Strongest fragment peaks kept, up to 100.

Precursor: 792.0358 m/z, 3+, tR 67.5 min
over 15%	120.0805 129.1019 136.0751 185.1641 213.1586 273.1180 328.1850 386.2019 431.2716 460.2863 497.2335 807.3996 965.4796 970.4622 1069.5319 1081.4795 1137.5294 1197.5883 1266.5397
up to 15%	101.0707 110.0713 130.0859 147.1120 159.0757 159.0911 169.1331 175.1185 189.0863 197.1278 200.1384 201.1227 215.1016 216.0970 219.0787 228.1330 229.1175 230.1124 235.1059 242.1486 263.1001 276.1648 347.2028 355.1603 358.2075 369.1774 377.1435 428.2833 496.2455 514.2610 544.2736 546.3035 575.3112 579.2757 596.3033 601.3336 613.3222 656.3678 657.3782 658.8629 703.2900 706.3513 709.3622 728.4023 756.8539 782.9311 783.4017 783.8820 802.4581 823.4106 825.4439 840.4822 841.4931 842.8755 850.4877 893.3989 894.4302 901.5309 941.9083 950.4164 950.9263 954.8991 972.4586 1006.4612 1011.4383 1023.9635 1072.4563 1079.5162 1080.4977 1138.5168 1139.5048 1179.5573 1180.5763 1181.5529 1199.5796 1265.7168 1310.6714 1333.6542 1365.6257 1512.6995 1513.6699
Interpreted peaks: imm Q (101.0707), imm F (120.0805), y1-18 (129.1019), y1-17 (130.0859), imm Y (136.0751), y1 (147.1120), a2 (185.1641), b2 (213.1586), int(NTG) (273.1180), b3 (328.1850), int(DFN) (377.1435), y3 (431.2716), y4 (546.3035), y5 (709.3622), y13^2+ (756.8539), y6 (823.4106), y15^2+ (842.8755), y16^2+ (893.3989), y7 (894.4302), y17-17^2+ (941.9083), y17^2+ (950.4164), y17^2+ iso1 (950.9263), y8 (965.4796), y18^2+ (1023.9635), y19-18^2+ (1072.4563), y9 (1080.4977), y19^2+ (1081.4795), y10 (1137.5294), y11 (1266.5397), y12 (1365.6257), y13 (1512.6995)
Leading candidate: LVDFNTGDFVEGDAANYDQRK [near certain]
Modifications: none
Molecular formula: C103H152N28O37
Share of listed intensity explained: 40%
Backbone bonds with an ion: 17 of 20
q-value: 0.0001
Protein: Na(+)-translocating NADH-quinone reductase subunit C (nqrC, P0C6E0)
Protein positions: 75-95
Observed mass: 2373.086 Da
Order not fixed by the main ion series: L1-V2, G7-D8, Q19-R20

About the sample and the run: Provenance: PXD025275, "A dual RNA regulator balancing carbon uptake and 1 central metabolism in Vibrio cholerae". The sample was taken from Vibrio cholerae O1 biovar El Tor str. N16961. Co-immunoprecipitation proteomics to identify proteins binding the small protein VcdP in Vibrio cholerae. Wild-type cells carrying an empty vector control or a SPA-tagged VcdP over-expression plasmid were pulled down with anti-FLAG antibody, in three replicates each. Anti-FLAG co-immunoprecipitation from mid-log LB cultures; SP3 cleanup, reduction, alkylation, trypsin digestion; nanoLC on Acclaim PepMap C18 (50 cm) coupled to Q Exactive Plus; Proteome Discoverer SequestHT search. The sample: material: cell lysate immunoprecipitate; genotype: wild type with SPA-tagged vcdP over-expression plasmid; treatment: anti-FLAG pull-down; medium: LB; time: mid-log phase. Digestion of the proteins employed trypsin. Instrument: Q Exactive Plus (fragmentation by HCD).